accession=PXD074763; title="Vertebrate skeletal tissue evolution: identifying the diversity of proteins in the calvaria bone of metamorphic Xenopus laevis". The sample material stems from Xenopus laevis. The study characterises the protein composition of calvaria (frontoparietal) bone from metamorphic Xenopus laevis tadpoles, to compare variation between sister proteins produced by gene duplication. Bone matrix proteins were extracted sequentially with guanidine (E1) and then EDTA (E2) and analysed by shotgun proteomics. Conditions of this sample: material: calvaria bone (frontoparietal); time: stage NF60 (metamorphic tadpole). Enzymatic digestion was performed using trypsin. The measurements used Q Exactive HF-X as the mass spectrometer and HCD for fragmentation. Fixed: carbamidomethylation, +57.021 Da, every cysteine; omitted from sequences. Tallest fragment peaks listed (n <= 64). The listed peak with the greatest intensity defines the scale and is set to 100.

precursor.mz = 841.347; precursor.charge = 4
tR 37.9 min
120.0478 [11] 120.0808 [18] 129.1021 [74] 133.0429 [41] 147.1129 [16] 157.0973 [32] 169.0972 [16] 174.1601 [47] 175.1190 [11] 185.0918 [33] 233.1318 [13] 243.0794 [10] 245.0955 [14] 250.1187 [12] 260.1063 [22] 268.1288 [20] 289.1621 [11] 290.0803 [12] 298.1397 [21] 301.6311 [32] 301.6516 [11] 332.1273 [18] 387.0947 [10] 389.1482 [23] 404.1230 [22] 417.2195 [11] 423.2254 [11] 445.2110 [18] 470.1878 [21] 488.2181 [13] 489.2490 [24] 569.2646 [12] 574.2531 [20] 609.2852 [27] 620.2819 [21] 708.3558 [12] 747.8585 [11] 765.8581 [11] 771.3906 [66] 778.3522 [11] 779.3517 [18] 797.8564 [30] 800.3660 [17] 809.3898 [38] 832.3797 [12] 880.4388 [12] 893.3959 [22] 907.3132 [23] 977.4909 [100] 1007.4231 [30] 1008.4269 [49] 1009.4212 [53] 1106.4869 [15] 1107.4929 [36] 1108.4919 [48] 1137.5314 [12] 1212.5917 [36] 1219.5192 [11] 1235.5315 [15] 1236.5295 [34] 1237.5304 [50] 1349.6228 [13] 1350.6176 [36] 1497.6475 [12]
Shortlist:
* VCEVDESNTPM[+15.9949]CVCQDPSTCPATVGEFEK 0.90
Molecular formula: C135H212N36O54S5
Intensity explained: 28%
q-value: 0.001
Protein's organism: Xenopus laevis
Observed mass: 3361.359 Da
Annotation:
120.0478 [11][?] 120.0808 [18][imm F] 129.1021 [74][y1-H2O] 133.0429 [41][imm C(cam)] 147.1129 [16][y1] 157.0973 [32][?] 169.0972 [16][?] 174.1601 [47][?] 175.1190 [11][?] 185.0918 [33][?] 233.1318 [13][?] 243.0794 [10][?] 245.0955 [14][?] 250.1187 [12][?] 260.1063 [22][b2] 268.1288 [20][?] 289.1621 [11][?] 290.0803 [12][?] 298.1397 [21][?] 301.6311 [32][?] 301.6516 [11][?] 332.1273 [18][?] 387.0947 [10][?] 389.1482 [23][b3] 404.1230 [22][internal CQD] 417.2195 [11][?] 423.2254 [11][y3] 445.2110 [18][?] 470.1878 [21][?] 488.2181 [13][b4] 489.2490 [24][y9^2] 569.2646 [12][y10^2] 574.2531 [20][?] 609.2852 [27][y5] 620.2819 [21][?] 708.3558 [12][y6] 747.8585 [11][?] 765.8581 [11][?] 771.3906 [66][?] 778.3522 [11][?] 779.3517 [18][?] 797.8564 [30][?] 800.3660 [17][?] 809.3898 [38][?] 832.3797 [12][?] 880.4388 [12][y8] 893.3959 [22][?] 907.3132 [23][?] 977.4909 [100][y9] 1007.4231 [30][?] 1008.4269 [49][?] 1009.4212 [53][?] 1106.4869 [15][?] 1107.4929 [36][?] 1108.4919 [48][?] 1137.5314 [12][y10] 1212.5917 [36][?] 1219.5192 [11][?] 1235.5315 [15][?] 1236.5295 [34][?] 1237.5304 [50][?] 1349.6228 [13][?] 1350.6176 [36][?] 1497.6475 [12][?]